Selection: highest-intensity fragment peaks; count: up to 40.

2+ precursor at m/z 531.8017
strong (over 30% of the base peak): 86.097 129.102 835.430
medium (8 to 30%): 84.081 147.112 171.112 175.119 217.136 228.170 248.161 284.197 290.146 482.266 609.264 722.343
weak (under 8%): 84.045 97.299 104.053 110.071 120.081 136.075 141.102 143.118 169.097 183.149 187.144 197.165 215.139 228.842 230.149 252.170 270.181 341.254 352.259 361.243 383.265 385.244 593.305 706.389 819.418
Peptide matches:
- VKLLGFDDR, confident, 99%
Modified residues: none; Elemental formula: C48H79N13O14; Calculated monoisotopic mass: 1061.5869 Da; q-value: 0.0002; From protein: Polyribonucleotide nucleotidyltransferase (pnp, B8GWZ0); Residues: 676-684; Stretches of unproven order: G5-D7
Matched peaks: {"imm. K-NH3": 84.08, "imm. L/I": 86.10, "imm. F": 120.08, "int LG-CO": 143.12, "int LG": 171.11, "y1": 175.12, "b2": 228.17, "int LLG": 284.20, "y2": 290.15, "b3": 341.25, "y8 2+": 482.27, "y5": 609.26, "y6": 722.34, "y7": 835.43}

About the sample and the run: Sample: Caulobacter vibrioides. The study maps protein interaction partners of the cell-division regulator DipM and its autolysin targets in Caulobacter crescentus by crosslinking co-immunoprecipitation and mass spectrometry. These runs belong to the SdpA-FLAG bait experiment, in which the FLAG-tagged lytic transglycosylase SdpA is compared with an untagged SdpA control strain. Digestion protease: trypsin. MS instrument: Q Exactive Plus | fragmentation: HCD.